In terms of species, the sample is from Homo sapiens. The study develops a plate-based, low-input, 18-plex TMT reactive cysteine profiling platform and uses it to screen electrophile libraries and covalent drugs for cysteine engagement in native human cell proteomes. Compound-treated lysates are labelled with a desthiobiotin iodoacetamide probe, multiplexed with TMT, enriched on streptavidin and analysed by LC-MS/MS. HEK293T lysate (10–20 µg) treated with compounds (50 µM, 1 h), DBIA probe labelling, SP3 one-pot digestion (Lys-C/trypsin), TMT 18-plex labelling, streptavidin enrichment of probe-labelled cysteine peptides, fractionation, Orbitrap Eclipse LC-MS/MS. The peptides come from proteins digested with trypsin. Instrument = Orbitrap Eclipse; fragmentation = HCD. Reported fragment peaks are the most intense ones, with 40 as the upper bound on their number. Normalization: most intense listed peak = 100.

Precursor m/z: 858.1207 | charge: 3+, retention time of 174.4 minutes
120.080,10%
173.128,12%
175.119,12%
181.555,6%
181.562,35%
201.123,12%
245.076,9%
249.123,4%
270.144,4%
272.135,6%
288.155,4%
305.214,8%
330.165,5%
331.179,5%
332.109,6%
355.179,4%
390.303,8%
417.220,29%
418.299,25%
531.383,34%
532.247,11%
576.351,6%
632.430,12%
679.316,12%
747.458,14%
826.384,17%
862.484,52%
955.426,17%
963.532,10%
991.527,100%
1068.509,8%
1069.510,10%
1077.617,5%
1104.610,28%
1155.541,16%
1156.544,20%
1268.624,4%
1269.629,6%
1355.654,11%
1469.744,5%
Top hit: [+304.2071]-IITDDEIISLSIEFFDQNR (prob. 0.99)
Modifications: a TMTpro tag on the N-terminus
Formula: C109[13C]7H183N25[15N]2O38
Matched intensity: 88%
Bond coverage: 17 of 18
From protein: Polycomb complex protein BMI-1 (BMI1, P35226)
Position in protein: 124-142
Precursor neutral mass: 2571.340 Da
Residues whose order the peaks leave open: Q17-N18
Fragment annotation: y1 at 175.119; y3 at 417.220; y4 at 532.247; y5 at 679.316; y6 at 826.384; y7 at 955.426; y8 at 1068.509; y9 at 1155.541; y10 at 1268.624; y11 at 1355.654; b1 at 418.299; b2 at 531.383; b3 at 632.430; b4 at 747.458; b5 at 862.484; b6 at 991.527; b7 at 1104.610; y2-NH3 at 272.135; y18-NH3²⁺ at 1069.510; a1 at 390.303; a6 at 963.532; int(IS-CO) at 173.128; int(IS) at 201.123; int(DE) at 245.076; int(SLS-H2O) at 270.144; int(SLS) at 288.155; int(ITD) at 330.165; int(TDD) at 332.109; immonium F at 120.080; cleaved tag at 305.214; y9 13C at 1156.544; y10 13C at 1269.629